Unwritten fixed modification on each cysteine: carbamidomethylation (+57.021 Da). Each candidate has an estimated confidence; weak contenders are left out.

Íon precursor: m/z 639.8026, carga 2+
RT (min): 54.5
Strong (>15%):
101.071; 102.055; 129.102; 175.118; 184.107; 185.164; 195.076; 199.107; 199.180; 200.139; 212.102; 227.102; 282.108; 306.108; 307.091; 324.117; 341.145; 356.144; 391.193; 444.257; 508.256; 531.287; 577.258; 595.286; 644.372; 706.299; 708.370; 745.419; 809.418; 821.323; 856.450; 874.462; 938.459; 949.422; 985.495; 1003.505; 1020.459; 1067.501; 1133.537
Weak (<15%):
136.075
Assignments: 102.055 is E immonium, 175.118 is y(1), 184.107 is a(2), 195.076 is b(2)-NH3, 212.102 is b(2), 324.117 is b(3)-NH3, 341.145 is b(3), 356.144 is int PEE, 444.257 is y(4)-CH4SO, 508.256 is y(4), 531.287 is y(5)-CH4SO, 595.286 is y(5), 644.372 is y(6)-CH4SO, 708.370 is y(6), 745.419 is y(7)-CH4SO, 809.418 is y(7), 874.462 is y(8)-CH4SO, 938.459 is y(8), 1003.505 is y(9)-CH4SO, 1067.501 is y(9)
Shortlist: {"NPEETISSM[Oxidation]VR": "99%"}
Modified residues: oxidation on M9
Formula: C51H87N15O21S
Explained intensity: 65%
Backbone bonds with an ion: 7 of 10
Order taken from the database: N1-P2, S8-V10

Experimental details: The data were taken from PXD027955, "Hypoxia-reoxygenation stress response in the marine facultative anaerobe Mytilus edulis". Biological source: Mytilus edulis. The proteins were cleaved with trypsin. The instrument used was Q Exactive.